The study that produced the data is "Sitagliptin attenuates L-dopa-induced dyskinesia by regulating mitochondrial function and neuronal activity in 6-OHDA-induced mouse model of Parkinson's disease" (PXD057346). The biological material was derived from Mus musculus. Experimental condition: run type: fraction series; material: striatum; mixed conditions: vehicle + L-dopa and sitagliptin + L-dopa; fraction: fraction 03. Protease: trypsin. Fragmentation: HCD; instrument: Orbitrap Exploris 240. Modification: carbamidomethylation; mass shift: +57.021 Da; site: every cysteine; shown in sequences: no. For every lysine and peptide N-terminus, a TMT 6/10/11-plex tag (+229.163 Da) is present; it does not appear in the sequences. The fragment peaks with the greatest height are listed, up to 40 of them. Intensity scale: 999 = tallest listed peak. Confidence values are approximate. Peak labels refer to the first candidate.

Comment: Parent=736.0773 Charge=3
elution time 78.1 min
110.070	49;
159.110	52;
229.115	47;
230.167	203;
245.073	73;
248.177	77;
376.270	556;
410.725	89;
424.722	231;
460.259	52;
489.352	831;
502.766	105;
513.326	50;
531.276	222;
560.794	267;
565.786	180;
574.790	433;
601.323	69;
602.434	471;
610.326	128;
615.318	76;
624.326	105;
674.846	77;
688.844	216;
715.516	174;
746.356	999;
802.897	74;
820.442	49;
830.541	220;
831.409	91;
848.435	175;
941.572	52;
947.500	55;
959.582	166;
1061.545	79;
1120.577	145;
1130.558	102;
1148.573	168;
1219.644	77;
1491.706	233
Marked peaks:
- y(1) +K, 376.270
- y(2) +L, 489.352
- y(3) +I, 602.434
- y(4) +L, 715.516
- y(5) +D, 830.541
- y(6) +E, 959.582
- b(5), 848.435
- b(5)++, 424.722
- b(6) +V, 947.500
- b(7)++ +G, 502.766
- b(8) +G, 1061.545
- b(8)++, 531.276
- b(9) +S, 1148.573
- b(9)++, 574.790
- b(10)++ +V, 624.326
- b(11)++ +E, 688.844
- b(12) +D, 1491.706
- b(12)++, 746.356
- b(13)++ +L, 802.897
- y(6)-H2O, 941.572
- b(3)-NH3, 601.323
- b(5)-NH3, 831.409
- b(9)-H2O, 1130.558
- b(9)-H2O++, 565.786
- b(10)-H2O++, 615.318
- a(5), 820.442
- a(9), 1120.577
- int(EV), 229.115
- int(ED), 245.073
- tag ion, 230.167
Best hit: RTMTEVGGSVEDLILK
P(correct): 99%
Formula: C90[13C]8H170N22[15N]2O30S
Explained intensity: 88%
Backbone bonds with an ion: 11 of 15
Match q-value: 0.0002
Taxon: Mus musculus
Precursor neutral mass: 2205.210 Da